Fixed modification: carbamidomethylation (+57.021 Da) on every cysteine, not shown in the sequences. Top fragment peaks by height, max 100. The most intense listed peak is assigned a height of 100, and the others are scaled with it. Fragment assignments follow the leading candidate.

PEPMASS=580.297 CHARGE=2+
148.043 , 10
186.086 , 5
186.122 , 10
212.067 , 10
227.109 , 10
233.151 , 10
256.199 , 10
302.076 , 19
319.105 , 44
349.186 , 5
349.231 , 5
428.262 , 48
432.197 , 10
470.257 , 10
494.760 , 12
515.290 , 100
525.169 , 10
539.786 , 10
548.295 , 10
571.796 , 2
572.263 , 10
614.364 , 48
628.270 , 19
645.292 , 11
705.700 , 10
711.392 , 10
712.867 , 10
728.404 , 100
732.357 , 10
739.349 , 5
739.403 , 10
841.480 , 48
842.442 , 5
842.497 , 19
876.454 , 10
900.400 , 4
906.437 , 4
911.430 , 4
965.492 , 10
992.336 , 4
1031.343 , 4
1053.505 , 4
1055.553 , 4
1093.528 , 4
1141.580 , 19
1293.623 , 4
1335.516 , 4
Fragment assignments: 428.26 -> y4, 515.29 -> y5, 614.36 -> y6, 728.40 -> y7, 841.48 -> y8, 494.76 -> y9^2+, 319.11 -> b3, 432.20 -> b4, 645.29 -> b6, 711.39 -> y7-NH3, 302.08 -> b3-NH3, 628.27 -> b6-NH3, 911.43 -> b9-NH3, 548.30 -> parent-CH4SO^2+, 571.80 -> parent-NH3^2+
Putative IDs:
* NGM(+15.99)INVSPVGR - very high
Modifications: oxidation on M3
Chemical formula: C47H82N16O16S
Theoretical neutral mass: 1158.5815 Da
Explained intensity: 66%
Cleavages seen: 6 of 10
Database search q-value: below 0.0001
Order not shown by the fragments: N1-G2, P8-R11

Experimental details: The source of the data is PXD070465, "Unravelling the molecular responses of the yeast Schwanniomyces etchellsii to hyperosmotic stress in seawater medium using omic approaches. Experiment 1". Conditions of this sample: organism: Schwanniomyces etchellsii; strain: CECT 11406; material: yeast cells. The peptides result from digestion with trypsin. Source instrument: TripleTOF 6600+.